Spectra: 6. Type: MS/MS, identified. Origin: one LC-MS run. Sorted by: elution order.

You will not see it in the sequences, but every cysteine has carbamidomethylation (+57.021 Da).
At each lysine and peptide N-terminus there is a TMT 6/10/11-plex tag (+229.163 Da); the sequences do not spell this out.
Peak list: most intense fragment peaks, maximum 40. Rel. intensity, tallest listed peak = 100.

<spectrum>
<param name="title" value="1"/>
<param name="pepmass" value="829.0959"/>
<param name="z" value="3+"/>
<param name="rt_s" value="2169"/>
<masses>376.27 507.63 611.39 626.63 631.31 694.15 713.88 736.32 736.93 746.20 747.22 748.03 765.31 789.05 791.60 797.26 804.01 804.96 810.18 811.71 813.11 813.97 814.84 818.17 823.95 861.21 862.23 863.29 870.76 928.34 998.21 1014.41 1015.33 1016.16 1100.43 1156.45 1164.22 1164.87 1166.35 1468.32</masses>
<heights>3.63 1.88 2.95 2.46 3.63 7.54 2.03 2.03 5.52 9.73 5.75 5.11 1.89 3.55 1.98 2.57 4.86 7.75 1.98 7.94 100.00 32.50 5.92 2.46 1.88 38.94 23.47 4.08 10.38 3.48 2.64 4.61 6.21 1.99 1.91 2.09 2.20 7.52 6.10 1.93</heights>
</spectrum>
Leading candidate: GSQEDDPAASQRPPSNSGVK
Estimated confidence: 0.90
Marked peaks:
y1 376.27
y8 1014.41
y14^2 813.11
y15^2 870.76
y16^2 928.34
b4 631.31
b5 746.20
b6 861.21
b9 1100.43
b12^2 736.32
y14-18^2 804.01
b5 13C 747.22
b6 13C 862.23

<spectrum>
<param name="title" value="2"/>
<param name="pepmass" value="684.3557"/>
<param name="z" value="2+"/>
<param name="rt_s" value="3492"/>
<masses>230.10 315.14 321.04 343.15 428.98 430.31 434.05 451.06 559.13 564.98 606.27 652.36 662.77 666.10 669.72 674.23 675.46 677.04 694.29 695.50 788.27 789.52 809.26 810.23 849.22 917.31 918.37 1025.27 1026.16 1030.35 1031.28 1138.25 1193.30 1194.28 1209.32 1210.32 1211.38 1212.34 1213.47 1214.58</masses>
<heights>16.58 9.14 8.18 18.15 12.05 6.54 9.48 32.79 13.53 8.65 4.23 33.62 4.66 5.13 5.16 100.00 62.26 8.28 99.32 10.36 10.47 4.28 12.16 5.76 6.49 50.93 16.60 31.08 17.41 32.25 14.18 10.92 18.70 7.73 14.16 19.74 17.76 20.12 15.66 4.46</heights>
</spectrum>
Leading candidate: LSEDNELYR
Estimated confidence: 0.99
Marked peaks:
y3 451.06
y5 694.29
y6 809.26
y8 1025.27
b1 343.15
b2 430.31
b3 559.13
b4 674.23
b5 788.27
b6 917.31
b7 1030.35
b8 1193.30
y2-17 321.04
y3-17 434.05
a1 315.14
y6 13C 810.23
b6 13C 918.37
y8 13C 1026.16
b7 13C 1031.28
b8 13C 1194.28

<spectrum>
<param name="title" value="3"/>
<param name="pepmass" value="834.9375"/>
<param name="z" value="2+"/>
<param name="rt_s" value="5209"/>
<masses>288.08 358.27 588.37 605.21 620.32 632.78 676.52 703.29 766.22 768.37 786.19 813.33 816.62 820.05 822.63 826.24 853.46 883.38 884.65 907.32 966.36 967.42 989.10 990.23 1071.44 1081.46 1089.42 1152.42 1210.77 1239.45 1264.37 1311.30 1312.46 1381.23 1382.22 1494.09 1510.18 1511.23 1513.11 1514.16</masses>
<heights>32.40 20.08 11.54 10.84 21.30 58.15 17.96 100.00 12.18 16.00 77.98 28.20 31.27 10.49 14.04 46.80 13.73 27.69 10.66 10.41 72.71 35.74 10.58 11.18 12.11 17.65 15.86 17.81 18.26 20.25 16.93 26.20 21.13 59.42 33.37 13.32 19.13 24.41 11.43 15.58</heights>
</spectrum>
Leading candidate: QTEDISSVYEIR
Estimated confidence: 0.99
Marked peaks:
y2 288.08
y6 766.22
y7 853.46
y8 966.36
y9 1081.46
b1 358.27
b3 588.37
b4 703.29
b5 816.62
b7 990.23
b8 1089.42
b8-18 1071.44
precursor-18^2 826.24
y8 13C 967.42

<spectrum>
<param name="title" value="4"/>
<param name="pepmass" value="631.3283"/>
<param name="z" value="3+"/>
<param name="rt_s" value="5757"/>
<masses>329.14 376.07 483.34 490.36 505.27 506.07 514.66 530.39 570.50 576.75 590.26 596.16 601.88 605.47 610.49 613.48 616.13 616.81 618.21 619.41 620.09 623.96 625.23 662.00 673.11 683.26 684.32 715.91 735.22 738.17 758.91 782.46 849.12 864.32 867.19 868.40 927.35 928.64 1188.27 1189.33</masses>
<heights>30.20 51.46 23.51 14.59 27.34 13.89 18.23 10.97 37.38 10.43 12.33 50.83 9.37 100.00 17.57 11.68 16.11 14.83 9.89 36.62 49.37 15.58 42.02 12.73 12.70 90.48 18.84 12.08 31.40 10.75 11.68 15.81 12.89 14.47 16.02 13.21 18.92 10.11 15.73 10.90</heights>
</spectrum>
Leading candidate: VPEGAPFTEDDEK
Estimated confidence: 0.99
Marked peaks:
y1 376.07
y2 505.27
y3 620.09
y4 735.22
y5 864.32
y6^2 483.34
y8^2 605.47
y12^2 782.46
b1 329.14
b5 683.26
b7 927.35
b8^2 514.66
b12^2 758.91
y8-18^2 596.16
b9-18^2 570.50
precursor-18^3 625.23
b5 13C 684.32

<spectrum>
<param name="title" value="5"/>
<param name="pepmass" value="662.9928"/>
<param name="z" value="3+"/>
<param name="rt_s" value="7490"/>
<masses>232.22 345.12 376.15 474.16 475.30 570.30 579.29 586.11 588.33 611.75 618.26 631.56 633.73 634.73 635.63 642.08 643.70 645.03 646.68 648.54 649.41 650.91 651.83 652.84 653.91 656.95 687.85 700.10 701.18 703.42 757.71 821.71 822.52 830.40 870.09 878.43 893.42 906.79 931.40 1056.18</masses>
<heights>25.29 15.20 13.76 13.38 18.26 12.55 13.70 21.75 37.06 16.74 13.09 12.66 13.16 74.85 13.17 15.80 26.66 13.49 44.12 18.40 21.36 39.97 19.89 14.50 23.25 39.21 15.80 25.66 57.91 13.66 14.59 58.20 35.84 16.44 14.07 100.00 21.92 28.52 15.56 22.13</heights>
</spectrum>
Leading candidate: ENFDSAYTELNEIGR
Estimated confidence: 0.99
Marked peaks:
y2 232.22
y3 345.12
y4 474.16
y5 588.33
y6 701.18
y7 830.40
y8 931.40
b6 893.42
b8^2 579.29
b9^2 643.70
b12^2 821.71
b13^2 878.43
b14^2 906.79
b9-18^2 634.73
y5-18 or b8-18^2 570.30
b11^2 or y13^2 757.71
precursor-18^3 656.95

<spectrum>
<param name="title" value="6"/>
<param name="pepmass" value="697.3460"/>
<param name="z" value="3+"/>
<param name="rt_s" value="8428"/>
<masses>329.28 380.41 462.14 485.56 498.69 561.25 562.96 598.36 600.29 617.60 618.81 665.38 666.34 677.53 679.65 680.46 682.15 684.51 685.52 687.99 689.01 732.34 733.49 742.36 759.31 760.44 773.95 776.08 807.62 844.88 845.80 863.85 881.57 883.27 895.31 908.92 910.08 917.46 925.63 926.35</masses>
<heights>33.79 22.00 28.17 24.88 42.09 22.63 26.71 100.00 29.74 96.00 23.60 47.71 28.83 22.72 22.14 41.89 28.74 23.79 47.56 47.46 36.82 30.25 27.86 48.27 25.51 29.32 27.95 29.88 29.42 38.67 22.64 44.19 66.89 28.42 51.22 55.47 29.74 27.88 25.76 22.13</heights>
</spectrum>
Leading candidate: EYTFIIQAYDCGAGPR
Estimated confidence: 0.90
Marked peaks:
y3 329.28
y6 617.60
y7 732.34
y8 895.31
b8^2 598.36
b13^2 881.57
y6-17 600.29
y14-18^2 776.08

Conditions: Organisms in this study: Homo sapiens and Mus musculus. Conditions of this sample: material: hippocampus; tmt channels: Ubqln2 knockout and wild type littermates mixed; method: TMT10-plex SPS-MS3, Orbitrap Fusion; fraction: 8. Enzyme used for proteolysis: trypsin. Acquired with CID fragmentation. The fragment scans are low resolution (about ±0.5 m/z).